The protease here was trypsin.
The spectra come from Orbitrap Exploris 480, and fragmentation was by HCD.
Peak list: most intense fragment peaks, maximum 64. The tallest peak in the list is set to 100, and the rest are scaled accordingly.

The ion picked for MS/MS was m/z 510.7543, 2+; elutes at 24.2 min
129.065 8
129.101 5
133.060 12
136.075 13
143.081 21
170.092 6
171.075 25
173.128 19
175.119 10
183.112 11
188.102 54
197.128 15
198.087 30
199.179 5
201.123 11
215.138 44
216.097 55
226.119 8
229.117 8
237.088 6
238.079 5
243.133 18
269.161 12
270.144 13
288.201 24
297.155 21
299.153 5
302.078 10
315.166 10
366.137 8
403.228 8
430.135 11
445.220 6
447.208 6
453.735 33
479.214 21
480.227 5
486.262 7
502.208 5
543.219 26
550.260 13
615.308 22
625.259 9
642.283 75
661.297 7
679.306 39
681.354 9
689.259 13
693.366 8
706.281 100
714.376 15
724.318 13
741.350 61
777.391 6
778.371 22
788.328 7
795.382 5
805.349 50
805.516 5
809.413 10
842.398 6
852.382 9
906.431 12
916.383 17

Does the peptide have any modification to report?
Yes, specifically oxidation on M5.

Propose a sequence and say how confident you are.
ELVEM[Oxidation]DIR (confidence 0.99)

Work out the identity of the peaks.
175.119: y1, 215.138: a2, 243.133: b2, 288.201: y2, 403.228: y3, 486.262: y4-64, 550.260: y4, 615.308: y5-64, 661.297: y5-18, 679.306: y5, 714.376: y6-64, 778.371: y6

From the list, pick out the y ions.
y1, y2, y3, y4, y5 and y6.

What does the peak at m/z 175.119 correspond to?
The annotation at m/z 175.119 is y1, which stands for the last residue (R), charge 1+.